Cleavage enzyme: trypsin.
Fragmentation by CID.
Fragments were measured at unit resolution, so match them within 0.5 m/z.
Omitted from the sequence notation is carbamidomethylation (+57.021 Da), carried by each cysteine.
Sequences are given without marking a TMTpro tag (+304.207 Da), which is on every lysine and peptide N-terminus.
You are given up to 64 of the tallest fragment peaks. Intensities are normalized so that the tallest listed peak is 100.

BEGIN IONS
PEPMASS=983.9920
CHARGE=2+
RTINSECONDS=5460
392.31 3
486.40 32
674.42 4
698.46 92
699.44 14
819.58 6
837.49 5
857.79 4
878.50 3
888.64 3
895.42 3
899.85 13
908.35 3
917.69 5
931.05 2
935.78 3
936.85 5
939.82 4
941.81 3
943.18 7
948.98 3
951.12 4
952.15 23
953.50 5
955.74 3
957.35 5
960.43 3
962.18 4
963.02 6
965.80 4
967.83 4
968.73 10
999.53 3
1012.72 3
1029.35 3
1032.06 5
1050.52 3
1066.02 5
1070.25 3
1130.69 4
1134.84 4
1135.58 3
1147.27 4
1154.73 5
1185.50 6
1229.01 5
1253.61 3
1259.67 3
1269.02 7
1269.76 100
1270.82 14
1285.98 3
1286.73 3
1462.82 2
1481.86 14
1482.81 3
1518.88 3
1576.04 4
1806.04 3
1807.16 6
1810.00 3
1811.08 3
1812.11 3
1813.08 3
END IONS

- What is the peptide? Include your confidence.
  1) SGPQYMWDPDTLPR [99%]

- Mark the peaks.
  - b8, 1269.76
- y6, 698.46
- y4, 486.40
- b8 13C, 1270.82
- y6 13C, 699.44
- b10, 1481.86
- b6, 968.73
- b5-H2O, 819.58
- b7, 1154.73
- b5, 837.49
- b4, 674.42
- y9, 1130.69
- y12, 1518.88
- b1, 392.31
- b10 13C, 1482.81

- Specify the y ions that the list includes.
  y4, y6, y9 and y12.

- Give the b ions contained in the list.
  b1, b4, b5, b6, b7, b8 and b10.

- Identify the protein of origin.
  Gasdermin-A (GSDMA, Q96QA5), residues 414 to 427.

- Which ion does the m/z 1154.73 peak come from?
  The peak at m/z 1154.73 is b7: the first 7 residues (SGPQYMW), charge 1+.